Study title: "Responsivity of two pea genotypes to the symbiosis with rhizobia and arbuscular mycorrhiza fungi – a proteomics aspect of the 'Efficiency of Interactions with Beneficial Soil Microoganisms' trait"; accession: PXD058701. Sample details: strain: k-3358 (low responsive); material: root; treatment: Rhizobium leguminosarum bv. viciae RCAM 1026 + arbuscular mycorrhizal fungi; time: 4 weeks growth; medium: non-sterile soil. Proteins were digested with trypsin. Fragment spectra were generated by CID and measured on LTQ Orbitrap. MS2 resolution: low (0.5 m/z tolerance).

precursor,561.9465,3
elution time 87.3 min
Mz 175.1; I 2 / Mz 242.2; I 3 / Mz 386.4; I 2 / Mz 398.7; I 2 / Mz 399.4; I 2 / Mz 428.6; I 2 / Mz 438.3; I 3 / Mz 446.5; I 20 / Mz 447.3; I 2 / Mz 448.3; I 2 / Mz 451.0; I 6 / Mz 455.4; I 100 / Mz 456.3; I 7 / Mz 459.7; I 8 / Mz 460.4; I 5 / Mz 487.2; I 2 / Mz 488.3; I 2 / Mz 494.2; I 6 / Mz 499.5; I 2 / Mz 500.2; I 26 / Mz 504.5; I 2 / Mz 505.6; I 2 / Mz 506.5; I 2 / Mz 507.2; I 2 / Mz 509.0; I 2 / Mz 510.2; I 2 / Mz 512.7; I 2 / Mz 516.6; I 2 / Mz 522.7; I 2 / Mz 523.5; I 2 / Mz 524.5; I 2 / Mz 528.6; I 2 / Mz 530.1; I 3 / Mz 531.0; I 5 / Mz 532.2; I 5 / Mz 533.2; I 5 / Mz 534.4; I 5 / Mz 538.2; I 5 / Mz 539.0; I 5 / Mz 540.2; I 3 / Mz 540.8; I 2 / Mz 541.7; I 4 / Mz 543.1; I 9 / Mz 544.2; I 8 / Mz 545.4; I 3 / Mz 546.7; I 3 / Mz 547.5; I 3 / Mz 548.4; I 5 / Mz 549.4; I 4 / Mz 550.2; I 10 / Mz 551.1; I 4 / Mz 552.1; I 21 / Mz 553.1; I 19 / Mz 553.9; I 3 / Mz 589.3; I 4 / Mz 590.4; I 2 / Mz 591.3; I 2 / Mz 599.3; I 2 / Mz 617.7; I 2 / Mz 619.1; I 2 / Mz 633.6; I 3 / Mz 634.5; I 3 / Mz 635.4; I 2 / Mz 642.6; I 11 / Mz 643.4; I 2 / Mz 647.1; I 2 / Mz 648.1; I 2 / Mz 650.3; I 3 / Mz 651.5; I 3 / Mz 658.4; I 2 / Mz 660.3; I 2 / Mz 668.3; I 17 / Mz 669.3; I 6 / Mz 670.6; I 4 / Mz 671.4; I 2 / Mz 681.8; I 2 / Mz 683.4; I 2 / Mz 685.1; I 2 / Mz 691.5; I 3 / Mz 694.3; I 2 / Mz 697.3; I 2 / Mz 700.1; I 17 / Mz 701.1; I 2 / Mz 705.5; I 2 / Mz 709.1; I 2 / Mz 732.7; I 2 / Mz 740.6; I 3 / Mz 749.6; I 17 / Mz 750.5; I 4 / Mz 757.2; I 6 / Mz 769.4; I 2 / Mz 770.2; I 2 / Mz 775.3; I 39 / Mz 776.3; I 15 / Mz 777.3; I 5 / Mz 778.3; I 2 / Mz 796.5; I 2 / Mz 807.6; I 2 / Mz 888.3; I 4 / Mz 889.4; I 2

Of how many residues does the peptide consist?
The peptide is 14 residues long.

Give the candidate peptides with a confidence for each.
ADVDMKDIKTEYQK 0.99

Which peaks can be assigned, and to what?
438.3 = y3, 446.5 = y7-H2O 2+, 455.4 = y7 2+, 532.2 = b5, 550.2 = y4-NH3 or b10-H2O 2+, 642.6 = y10 2+, 650.3 = y5-H2O, 660.3 = b6, 668.3 = y5, 669.3 = y5 13C, 700.1 = y11 2+, 749.6 = y12 2+, 775.3 = b7, 776.3 = b7 13C, 796.5 = y6, 888.3 = b8, 889.4 = b8 13C

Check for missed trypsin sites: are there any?
2, located after K6 and K9.

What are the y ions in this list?
y3, y5, y6, y7, y10, y11 and y12.

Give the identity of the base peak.
Ion: y7 2+. m/z: 455.4. Corresponds to the last 7 residues (IKTEYQK), charge 2+.